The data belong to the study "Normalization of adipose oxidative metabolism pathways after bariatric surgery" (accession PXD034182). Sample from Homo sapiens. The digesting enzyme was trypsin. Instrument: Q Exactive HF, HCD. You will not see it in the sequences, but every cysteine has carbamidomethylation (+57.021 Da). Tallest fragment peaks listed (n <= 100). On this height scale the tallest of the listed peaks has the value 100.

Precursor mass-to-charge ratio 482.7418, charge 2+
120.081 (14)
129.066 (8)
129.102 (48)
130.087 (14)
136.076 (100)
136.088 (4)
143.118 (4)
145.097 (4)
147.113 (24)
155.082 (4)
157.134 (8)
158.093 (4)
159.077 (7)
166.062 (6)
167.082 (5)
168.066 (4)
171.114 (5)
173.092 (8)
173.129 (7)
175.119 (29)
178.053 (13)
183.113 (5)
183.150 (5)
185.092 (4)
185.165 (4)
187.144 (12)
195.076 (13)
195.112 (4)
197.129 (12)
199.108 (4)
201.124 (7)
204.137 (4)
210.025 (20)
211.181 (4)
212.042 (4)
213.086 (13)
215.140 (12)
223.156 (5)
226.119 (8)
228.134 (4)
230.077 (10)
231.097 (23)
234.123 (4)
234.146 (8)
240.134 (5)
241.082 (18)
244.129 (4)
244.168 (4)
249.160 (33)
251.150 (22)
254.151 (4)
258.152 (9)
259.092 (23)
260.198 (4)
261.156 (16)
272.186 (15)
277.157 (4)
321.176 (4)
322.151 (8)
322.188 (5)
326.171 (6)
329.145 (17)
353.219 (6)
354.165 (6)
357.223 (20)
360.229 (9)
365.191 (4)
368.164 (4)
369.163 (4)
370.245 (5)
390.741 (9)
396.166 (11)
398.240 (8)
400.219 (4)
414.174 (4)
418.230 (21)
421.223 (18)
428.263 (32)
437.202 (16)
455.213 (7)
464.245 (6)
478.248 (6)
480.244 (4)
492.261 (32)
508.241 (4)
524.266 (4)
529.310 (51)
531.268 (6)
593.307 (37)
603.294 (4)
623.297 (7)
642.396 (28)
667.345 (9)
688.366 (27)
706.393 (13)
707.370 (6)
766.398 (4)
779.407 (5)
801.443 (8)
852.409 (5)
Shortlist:
1) EELTAVM[Oxidation]R (prob. 99%)
Modifications: oxidation on M7
Chemical formula: C39H69N11O15S
Calculated mass: 963.4695 Da
Error: -0.5 ppm
Matched intensity: 30%
Bond coverage: 6 of 7
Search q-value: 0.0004
Measured neutral mass: 963.469 Da
Residues the ladder does not order: none
Assigned peaks: 158.09: y1-NH3+; 175.12: y1+; 231.10: a2+; 241.08: b2-H2O+; 259.09: b2+; 322.15: y2+; 354.17: b3-H2O+; 357.22: y3-CH4SO+; 421.22: y3+; 428.26: y4-CH4SO+; 455.21: b4-H2O+; 492.26: y4+; 529.31: y5-CH4SO+; 593.31: y5+; 642.40: y6-CH4SO+; 706.39: y6+